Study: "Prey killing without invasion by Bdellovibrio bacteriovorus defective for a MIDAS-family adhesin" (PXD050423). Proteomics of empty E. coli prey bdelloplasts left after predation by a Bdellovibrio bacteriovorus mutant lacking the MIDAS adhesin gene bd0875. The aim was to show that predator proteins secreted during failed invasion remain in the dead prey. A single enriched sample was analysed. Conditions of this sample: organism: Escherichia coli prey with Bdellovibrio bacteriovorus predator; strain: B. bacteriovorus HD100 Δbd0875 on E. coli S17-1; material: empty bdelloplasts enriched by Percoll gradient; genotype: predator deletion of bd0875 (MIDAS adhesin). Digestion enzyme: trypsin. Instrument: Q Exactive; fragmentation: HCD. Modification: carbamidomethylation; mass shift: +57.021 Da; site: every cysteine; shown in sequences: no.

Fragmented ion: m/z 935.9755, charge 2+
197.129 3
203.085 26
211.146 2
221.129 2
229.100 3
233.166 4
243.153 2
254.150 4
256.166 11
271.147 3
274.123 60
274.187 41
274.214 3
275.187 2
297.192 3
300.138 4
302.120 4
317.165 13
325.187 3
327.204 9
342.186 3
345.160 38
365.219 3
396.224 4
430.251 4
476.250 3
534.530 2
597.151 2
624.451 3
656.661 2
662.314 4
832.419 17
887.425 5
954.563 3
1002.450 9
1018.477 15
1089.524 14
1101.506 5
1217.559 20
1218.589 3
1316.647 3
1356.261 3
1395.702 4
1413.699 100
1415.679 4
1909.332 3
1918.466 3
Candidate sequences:
1) AMAAIPVGAAGEGIGESDVR, probability 99%
Chemical formula: C78H131N23O28S; Monoisotopic mass: 1869.9255 Da; Matched intensity: 76%; Bond coverage: 11 of 19; Termini: one end was not made by the enzyme; Order not fixed by the main ion series: A1-M2, V7-A9, G11-E12, G13-I14, G15-E16, S17-D18, V19-R20
Identified fragments:
| m/z | ion |
|---|---|
| 1413.699 | y15 |
| 274.123 | b3 |
| 274.187 | y2 |
| 345.160 | b4 |
| 203.085 | b2 |
| 832.419 | y8 |
| 1018.477 | y10 |
| 1089.524 | y11 |
| 317.165 | a4 |
| 256.166 | int(AAI) |
| 254.150 | int(PVG) |
| 1395.702 | b16 |
| 662.314 | y6 |
| 396.224 | int(PVGAA) |
| 197.129 | int(PV) |
| 476.250 | y4 |
| 1316.647 | y14 |
| 325.187 | int(PVGA) |
| 211.146 | int(IP) |